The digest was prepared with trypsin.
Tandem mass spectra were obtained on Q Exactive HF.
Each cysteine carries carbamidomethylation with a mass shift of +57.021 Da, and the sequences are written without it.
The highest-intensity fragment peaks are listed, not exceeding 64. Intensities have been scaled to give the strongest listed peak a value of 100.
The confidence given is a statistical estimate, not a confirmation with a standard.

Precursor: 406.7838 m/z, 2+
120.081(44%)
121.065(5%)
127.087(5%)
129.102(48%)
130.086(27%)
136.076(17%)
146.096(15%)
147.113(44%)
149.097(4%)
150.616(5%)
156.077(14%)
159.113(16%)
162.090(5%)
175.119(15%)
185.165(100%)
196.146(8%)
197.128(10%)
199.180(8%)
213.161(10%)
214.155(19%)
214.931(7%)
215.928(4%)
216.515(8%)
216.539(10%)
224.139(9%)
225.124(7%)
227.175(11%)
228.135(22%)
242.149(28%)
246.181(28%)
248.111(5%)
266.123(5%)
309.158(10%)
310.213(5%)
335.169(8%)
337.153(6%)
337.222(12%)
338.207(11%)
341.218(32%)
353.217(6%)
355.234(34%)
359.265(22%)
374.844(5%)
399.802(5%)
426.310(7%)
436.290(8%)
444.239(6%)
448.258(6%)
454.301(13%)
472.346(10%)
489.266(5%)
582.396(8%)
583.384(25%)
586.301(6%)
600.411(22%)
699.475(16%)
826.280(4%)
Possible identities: {"LVQLLVK": "highly likely, 90%"}
Modified residues: none; Molecular formula: C39H73N9O9; Precursor mass error: -0.1 ppm; Share of listed intensity explained: 63%; Bond coverage: 6 of 6; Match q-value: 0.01; Observed mass: 811.553 Da; Order taken from the database: none
Assignments: {"129.102": "y1-H2O", "130.086": "y1-NH3", "147.113": "y1", "185.165": "a2", "199.180": "int(LL-CO)", "213.161": "b2", "214.155": "int(QL-CO)", "227.175": "int(LL)", "228.135": "int(VQ)", "242.149": "int(QL)", "246.181": "y2", "341.218": "b3", "355.234": "int(QLL)", "359.265": "y3", "426.310": "a4", "436.290": "b4-H2O", "454.301": "b4", "472.346": "y4", "583.384": "y5-NH3", "600.411": "y5", "699.475": "y6"}